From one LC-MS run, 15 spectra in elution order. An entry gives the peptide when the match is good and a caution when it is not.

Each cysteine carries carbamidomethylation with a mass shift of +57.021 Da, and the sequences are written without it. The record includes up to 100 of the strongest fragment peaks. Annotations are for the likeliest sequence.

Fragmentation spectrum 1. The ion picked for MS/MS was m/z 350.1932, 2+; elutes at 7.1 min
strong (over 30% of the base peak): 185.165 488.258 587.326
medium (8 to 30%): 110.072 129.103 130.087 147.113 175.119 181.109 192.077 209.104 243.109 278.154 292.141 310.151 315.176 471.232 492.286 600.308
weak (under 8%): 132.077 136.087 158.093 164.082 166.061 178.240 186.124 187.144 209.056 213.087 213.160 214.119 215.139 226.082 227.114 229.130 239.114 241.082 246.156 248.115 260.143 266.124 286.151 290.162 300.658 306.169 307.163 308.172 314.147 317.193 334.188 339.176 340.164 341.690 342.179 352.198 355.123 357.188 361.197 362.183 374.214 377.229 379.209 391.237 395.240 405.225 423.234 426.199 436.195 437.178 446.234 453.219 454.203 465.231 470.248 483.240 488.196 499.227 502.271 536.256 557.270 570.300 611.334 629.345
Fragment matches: none made
Proposed peptides: unknown

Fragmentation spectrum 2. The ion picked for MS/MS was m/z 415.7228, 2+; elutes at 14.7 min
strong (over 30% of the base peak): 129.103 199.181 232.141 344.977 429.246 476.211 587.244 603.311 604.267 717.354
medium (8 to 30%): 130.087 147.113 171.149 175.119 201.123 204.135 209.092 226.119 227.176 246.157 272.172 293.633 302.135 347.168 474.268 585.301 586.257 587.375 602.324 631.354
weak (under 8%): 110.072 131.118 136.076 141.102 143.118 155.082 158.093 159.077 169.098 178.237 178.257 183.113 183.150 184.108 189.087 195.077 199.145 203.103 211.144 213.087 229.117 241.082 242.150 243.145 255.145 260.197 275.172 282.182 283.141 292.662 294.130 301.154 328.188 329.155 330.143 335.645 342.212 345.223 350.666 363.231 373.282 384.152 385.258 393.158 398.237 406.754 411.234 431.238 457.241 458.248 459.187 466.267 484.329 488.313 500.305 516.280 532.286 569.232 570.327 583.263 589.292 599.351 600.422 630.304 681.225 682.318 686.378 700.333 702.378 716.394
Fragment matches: 158.093 (y1-NH3) | 175.119 (y1) | 199.181 (a2) | 227.176 (b2) | 232.141 (y2) | 242.150 (int. LQ) | 293.633 (y5-H2O(2+)) | 329.155 (y3-H2O) | 330.143 (y3-NH3) | 347.168 (y3) | 350.666 (y6-NH3(2+)) | 459.187 (y4-NH3) | 466.267 (b4-H2O) | 476.211 (y4) | 586.257 (y5-H2O) | 587.244 (y5-NH3) | 604.267 (y5) | 700.333 (y6-NH3) | 717.354 (y6)
Proposed peptides: {"ILQEDGR": "good, 95%"}
Calculated mass: 829.4294 Da; Explained intensity: 46%
Apparently also in the isolation window: NKVDLIK (2+), giving 147.113 (y1) | 243.145 (b2) | 260.197 (y2) | 342.212 (b3) | 373.282 (y3) | 457.241 (b4) | 570.327 (b5) | 587.375 (y5)

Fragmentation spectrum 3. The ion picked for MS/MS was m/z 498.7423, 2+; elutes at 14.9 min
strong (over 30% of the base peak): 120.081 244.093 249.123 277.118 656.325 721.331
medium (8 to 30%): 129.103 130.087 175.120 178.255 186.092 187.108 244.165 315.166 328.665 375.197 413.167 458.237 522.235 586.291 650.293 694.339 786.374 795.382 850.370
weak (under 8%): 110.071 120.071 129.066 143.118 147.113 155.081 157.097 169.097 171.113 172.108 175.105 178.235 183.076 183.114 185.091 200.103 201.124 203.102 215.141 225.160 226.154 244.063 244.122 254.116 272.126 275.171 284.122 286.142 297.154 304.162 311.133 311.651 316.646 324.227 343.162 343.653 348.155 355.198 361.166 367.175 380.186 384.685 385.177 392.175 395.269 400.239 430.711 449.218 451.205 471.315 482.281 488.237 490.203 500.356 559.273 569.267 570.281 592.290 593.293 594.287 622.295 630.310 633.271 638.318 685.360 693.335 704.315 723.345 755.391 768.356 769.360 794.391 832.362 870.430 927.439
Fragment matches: 175.105 (a2) | 175.120 (y1) | 185.091 (b2-H2O) | 203.102 (b2) | 286.142 (b3-H2O) | 392.175 (y3) | 488.237 (y4-NH3) | 592.290 (y5) | 693.335 (y6) | 794.391 (y7)
Proposed peptides: {"TTTTSLCGR": "tentative, 50%"}
Apparently also in the isolation window: FEAQM[Oxidation]AER (2+), giving 277.118 (b2) | 304.162 (y2) | 348.155 (b3) | 522.235 (y4) | 650.293 (y5) | 721.331 (y6)

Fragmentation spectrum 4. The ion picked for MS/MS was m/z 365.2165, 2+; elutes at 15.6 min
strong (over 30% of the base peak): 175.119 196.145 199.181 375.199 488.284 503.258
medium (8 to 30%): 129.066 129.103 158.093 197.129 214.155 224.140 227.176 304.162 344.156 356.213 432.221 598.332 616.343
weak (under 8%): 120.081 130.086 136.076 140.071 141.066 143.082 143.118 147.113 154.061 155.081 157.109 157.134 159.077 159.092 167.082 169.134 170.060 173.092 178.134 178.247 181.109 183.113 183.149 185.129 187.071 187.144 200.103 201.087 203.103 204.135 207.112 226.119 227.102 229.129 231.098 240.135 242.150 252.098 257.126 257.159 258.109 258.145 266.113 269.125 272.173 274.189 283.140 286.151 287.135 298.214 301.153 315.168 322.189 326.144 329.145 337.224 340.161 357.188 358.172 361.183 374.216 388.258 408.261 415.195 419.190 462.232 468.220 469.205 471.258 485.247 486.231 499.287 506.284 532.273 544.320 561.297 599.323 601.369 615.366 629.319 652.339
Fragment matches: 129.066 (int. AG) | 143.082 (int. AA) | 157.109 (y1-H2O) | 157.134 (int. LA-CO) | 158.093 (y1-NH3) | 159.077 (int. GE-CO) | 175.119 (y1) | 185.129 (int. LA) | 187.071 (int. GE) | 199.181 (a2) | 200.103 (int. AAG) | 227.176 (b2) | 258.109 (int. AGE) | 286.151 (y2-H2O) | 287.135 (y2-NH3) | 298.214 (b3) | 304.162 (y2) | 329.145 (int. AAGE) | 344.156 (y3-NH3) | 356.213 (parent-H2O(2+)) | 361.183 (y3) | 408.261 (b5-H2O) | 415.195 (y4-NH3) | 432.221 (y4) | 485.247 (y5-H2O) | 486.231 (y5-NH3) | 503.258 (y5) | 598.332 (y6-H2O) | 616.343 (y6)
Proposed peptides: {"LLAAGER": "good, 95%"}
Calculated mass: 728.4181 Da; Explained intensity: 53%

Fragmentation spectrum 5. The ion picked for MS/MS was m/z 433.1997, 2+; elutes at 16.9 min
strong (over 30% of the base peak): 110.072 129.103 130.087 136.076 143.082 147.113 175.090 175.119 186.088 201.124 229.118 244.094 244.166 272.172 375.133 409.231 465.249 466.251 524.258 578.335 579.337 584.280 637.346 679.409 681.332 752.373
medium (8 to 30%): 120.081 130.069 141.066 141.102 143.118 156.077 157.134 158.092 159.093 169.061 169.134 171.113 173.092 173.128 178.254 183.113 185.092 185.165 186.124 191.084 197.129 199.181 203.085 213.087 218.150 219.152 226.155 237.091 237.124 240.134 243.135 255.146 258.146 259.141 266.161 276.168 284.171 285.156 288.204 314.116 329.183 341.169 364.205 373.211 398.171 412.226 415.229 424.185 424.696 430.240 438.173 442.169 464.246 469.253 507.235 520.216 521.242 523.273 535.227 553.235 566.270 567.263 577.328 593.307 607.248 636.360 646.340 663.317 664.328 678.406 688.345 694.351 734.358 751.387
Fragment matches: none made
Proposed peptides: unassigned
Several fragments fit a peptide of similar m/z: LDLNHPR (2+), giving 175.119 (y1) | 229.118 (b2) | 272.172 (y2) | 409.231 (y3) | 523.273 (y4) | 593.307 (b5) | 636.360 (y5) | 751.387 (y6)

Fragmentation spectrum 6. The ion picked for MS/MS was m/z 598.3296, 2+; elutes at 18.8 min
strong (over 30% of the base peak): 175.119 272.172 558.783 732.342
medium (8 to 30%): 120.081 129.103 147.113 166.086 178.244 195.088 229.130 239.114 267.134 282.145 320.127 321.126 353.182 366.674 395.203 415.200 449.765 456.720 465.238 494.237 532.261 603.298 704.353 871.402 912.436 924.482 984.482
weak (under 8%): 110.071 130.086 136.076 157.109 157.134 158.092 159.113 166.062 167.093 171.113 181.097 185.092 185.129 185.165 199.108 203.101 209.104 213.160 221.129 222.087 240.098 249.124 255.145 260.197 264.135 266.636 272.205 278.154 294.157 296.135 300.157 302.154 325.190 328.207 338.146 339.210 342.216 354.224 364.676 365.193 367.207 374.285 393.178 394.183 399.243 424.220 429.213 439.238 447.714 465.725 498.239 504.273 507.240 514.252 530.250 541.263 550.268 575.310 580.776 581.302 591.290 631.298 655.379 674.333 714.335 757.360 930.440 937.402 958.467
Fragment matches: none made
Proposed peptides: not identified

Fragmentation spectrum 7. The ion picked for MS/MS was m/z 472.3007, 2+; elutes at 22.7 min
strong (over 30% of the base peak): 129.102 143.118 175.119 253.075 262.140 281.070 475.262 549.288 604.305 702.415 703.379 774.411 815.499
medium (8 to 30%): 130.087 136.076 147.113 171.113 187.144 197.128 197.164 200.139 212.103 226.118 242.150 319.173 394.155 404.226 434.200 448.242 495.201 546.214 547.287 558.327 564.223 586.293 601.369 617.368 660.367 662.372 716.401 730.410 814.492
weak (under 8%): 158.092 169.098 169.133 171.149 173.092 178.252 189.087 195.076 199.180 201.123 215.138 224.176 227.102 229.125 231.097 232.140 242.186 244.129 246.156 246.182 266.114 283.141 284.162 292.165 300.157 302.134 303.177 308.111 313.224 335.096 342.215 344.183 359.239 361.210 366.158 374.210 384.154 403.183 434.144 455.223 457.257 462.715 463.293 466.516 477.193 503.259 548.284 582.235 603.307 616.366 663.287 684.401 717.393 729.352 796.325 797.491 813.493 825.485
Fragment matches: 158.092 (y1-NH3) | 175.119 (y1) | 224.176 (b2-H2O) | 242.186 (b2) | 246.156 (y2) | 342.215 (y3-NH3) | 359.239 (y3) | 463.293 (parent-H2O(2+)) | 601.369 (y5) | 684.401 (y6-H2O) | 702.415 (y6) | 797.491 (y7-H2O) | 815.499 (y7)
Proposed peptides: {"KLTEIIAR": "good, 90%"}
Calculated mass: 942.5862 Da; Explained intensity: 17%
Apparently also in the isolation window: GLAVEATAGR (2+), giving 171.113 (b2) | 232.140 (y2) | 242.150 (b3) | 303.177 (y3) | 404.226 (y4) | 475.262 (y5) | 604.305 (y6) | 774.411 (y8)

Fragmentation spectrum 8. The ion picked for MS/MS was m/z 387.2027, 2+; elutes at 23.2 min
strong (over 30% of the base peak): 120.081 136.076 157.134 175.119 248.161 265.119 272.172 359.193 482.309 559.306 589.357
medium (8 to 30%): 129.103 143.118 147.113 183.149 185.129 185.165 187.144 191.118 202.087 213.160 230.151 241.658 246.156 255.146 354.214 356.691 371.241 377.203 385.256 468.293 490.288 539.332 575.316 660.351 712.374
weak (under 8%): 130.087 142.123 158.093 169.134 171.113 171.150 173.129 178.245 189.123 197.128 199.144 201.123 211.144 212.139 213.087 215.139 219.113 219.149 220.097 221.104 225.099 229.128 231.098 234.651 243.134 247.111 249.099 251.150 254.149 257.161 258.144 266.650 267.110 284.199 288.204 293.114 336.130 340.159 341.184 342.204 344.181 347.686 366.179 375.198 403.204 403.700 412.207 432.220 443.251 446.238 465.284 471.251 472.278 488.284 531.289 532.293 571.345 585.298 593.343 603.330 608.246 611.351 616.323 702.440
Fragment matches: none made
Proposed peptides: no confident match
Several fragments fit a peptide of similar m/z: ALVIETK (2+), giving 147.113 (y1) | 185.129 (b2) | 248.161 (y2) | 284.199 (b3) | 377.203 (y3) | 490.288 (y4) | 589.357 (y5) | 702.440 (y6)

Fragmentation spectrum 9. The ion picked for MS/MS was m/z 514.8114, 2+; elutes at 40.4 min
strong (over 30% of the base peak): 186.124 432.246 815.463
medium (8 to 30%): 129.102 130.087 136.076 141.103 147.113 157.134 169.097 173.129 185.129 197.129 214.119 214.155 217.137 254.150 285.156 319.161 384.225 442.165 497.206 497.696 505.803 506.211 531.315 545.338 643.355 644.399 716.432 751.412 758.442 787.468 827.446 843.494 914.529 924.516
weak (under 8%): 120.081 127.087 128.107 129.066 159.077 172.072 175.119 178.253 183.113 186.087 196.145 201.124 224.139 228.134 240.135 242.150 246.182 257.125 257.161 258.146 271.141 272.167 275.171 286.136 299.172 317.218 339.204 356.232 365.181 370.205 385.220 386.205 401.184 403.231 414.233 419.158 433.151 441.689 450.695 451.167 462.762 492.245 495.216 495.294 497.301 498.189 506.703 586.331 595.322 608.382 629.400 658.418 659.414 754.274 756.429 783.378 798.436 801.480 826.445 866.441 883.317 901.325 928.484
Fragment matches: 129.102 (y1-H2O) | 130.087 (y1-NH3) | 147.113 (y1) | 214.155 (a2) | 224.139 (b2-H2O) | 242.150 (b2) | 257.161 (y2-H2O) | 258.146 (y2-NH3) | 275.171 (y2) | 385.220 (y3-H2O) | 386.205 (y3-NH3) | 403.231 (y3) | 495.294 (b5-H2O) | 505.803 (parent-H2O(2+)) | 608.382 (b6-H2O) | 629.400 (y5) | 716.432 (y6) | 787.468 (y7)
Proposed peptides: {"QIASLLQQK": "good, 90%"}
Calculated mass: 1027.6026 Da; Explained intensity: 15%; Species: Moorella thermoacetica
Apparently also in the isolation window: LAGQIIDAVK (2+), giving 185.129 (b2) | 246.182 (y2) | 317.218 (y3) | 432.246 (y4) | 658.418 (y6) | 843.494 (y8) | 914.529 (y9)

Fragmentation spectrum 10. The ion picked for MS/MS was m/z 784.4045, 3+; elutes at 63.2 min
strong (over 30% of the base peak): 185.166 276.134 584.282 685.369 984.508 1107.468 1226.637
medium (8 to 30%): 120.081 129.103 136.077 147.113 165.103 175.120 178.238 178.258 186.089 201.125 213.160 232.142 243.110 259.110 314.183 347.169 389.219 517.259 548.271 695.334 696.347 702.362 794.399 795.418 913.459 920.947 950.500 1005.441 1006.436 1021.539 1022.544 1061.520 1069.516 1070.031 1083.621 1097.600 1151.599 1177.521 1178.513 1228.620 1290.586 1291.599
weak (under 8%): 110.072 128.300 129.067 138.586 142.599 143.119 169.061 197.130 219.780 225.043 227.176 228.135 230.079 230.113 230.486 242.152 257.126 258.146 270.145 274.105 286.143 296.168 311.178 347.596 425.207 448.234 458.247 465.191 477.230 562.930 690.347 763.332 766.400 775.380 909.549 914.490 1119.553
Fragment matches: none made
Proposed peptides: unidentified
Several fragments fit a peptide of similar m/z: GQGVELAEVPLQDGR (2+), giving 175.120 (y1) | 186.089 (b2) | 232.142 (y2) | 243.110 (b3) | 347.169 (y3) | 984.508 (y9) | 1097.600 (y10) | 1226.637 (y11)

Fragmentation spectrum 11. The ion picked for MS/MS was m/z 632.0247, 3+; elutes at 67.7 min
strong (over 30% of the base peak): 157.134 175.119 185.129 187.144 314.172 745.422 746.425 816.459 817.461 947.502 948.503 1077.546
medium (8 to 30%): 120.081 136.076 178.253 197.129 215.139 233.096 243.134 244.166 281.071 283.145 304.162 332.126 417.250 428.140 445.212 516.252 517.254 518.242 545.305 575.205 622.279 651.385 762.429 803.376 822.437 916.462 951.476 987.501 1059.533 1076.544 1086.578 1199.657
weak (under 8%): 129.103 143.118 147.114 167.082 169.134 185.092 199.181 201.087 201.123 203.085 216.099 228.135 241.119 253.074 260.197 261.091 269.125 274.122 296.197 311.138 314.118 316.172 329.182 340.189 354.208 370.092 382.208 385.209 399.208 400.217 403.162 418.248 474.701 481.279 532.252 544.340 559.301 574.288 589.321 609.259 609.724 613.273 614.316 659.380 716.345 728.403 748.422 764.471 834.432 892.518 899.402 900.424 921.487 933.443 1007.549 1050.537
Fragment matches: none made
Proposed peptides: no peptide assigned
Several fragments fit a peptide of similar m/z: ALEMALSQIER (2+), giving 175.119 (y1) | 185.129 (b2) | 304.162 (y2) | 314.172 (b3) | 445.212 (b4) | 516.252 (b5) | 545.305 (y4) | 745.422 (y6) | 816.459 (y7) | 947.502 (y8) | 1076.544 (y9)

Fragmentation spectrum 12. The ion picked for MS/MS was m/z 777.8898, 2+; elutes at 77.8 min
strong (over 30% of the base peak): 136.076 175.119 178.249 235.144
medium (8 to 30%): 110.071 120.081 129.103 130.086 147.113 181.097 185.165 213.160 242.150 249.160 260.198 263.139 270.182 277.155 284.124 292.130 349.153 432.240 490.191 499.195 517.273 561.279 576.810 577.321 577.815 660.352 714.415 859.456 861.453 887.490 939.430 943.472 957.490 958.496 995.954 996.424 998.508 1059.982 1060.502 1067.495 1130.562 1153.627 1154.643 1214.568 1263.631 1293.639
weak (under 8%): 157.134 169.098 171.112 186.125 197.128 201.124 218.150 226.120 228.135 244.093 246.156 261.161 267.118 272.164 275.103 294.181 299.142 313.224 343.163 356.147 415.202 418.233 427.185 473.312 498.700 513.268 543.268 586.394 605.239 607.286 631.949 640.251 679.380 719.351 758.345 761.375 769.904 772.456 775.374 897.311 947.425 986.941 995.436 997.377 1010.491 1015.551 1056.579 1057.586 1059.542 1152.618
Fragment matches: none made
Proposed peptides: none found

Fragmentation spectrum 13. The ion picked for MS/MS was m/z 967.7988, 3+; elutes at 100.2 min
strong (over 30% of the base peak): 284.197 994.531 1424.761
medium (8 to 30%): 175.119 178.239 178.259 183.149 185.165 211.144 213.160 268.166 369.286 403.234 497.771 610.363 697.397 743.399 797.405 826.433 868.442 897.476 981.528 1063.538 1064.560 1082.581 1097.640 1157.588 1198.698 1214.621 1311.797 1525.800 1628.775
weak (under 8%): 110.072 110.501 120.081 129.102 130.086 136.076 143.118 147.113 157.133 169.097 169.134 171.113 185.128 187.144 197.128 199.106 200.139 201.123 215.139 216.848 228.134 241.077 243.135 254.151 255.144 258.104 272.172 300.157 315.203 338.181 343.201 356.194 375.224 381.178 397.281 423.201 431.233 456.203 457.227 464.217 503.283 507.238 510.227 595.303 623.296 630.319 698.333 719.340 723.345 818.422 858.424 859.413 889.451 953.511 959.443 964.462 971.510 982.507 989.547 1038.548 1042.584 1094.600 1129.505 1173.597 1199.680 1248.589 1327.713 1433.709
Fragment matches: none made
Proposed peptides: unknown
Several fragments fit a peptide of similar m/z: VLAIPDDKEIVAITPLGYPAESPVAAPR (3+), giving 175.119 (y1) | 213.160 (b2) | 272.172 (y2) | 284.197 (b3) | 397.281 (b4) | 610.363 (y6) | 697.397 (y7) | 897.476 (y9) | 981.528 (b9) | 994.531 (y10) | 1157.588 (y11) | 1214.621 (y12) | 1424.761 (y14) | 1525.800 (y15)

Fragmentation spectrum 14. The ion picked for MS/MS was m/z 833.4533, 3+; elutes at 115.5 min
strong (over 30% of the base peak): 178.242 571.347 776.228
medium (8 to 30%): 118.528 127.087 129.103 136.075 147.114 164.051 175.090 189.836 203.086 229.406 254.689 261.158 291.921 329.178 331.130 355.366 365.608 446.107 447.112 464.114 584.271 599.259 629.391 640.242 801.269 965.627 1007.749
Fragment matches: none made
Proposed peptides: no confident match

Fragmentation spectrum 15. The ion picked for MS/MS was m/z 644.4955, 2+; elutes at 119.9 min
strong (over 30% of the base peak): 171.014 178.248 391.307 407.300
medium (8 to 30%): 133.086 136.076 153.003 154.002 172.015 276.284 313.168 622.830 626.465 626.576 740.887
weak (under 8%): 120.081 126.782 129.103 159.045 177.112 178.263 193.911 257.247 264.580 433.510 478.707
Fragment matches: none made
Proposed peptides: unknown

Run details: Organism(s): Moorella thermoacetica ATCC 39073. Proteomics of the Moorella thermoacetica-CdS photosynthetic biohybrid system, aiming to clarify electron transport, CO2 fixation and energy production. Recorded for this sample: strain: ATCC 39073. Digested with trypsin. MS instrument: Orbitrap Fusion Lumos | fragmentation: HCD.